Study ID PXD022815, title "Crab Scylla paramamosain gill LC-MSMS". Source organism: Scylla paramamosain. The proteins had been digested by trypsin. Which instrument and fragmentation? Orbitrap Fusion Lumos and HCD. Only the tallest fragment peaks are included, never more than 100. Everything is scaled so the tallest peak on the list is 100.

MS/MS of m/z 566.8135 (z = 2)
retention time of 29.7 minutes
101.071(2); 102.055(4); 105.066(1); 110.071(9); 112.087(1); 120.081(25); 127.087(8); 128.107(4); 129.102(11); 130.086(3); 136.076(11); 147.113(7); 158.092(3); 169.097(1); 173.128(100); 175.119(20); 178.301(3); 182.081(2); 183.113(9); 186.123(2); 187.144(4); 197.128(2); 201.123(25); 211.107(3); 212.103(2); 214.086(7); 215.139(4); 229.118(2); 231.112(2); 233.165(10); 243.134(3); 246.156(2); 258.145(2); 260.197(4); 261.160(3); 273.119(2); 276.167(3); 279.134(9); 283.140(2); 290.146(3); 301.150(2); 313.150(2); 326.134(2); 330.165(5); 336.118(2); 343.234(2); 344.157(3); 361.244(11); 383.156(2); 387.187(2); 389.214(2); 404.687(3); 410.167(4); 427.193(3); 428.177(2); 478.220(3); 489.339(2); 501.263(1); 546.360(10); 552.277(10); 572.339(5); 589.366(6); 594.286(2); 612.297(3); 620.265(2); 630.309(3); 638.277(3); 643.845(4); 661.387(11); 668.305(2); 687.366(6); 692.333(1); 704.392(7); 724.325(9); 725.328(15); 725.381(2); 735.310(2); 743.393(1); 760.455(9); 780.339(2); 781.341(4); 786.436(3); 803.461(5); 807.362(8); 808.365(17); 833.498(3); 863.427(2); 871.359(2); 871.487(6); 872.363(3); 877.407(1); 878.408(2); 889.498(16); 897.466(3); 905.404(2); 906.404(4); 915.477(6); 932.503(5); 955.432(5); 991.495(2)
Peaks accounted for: 147.113 (y(1)); 260.197 (y(2)); 361.244 (y(3)); 589.366 (y(5)); 704.392 (y(6)); 803.461 (y(7)); 932.503 (y(8)); 201.123 (b(2)); 330.165 (b(3)); 129.102 (y(1)-H2O); 130.086 (y(1)-NH3); 343.234 (y(3)-H2O); 572.339 (y(5)-NH3); 687.366 (y(6)-NH3); 786.436 (y(7)-NH3); 915.477 (y(8)-NH3); 183.113 (b(2)-H2O); 173.128 (a(2)); 344.157 (internal-DGK(carb)); 102.055 (imm. E)
Rank 1: SIEVDGK(carb)TIK
Assignment confidence: 85%
Could also be: something unlisted, probability 15%
Theoretical neutral mass: 1131.6136 Da | Error: -1.0 ppm | Intensity explained: 39% | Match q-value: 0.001 | Protein match: RAB11a member RAS oncogene family (D2DSG6) | Protein positions: 52-61 | Neutral mass: 1131.612 Da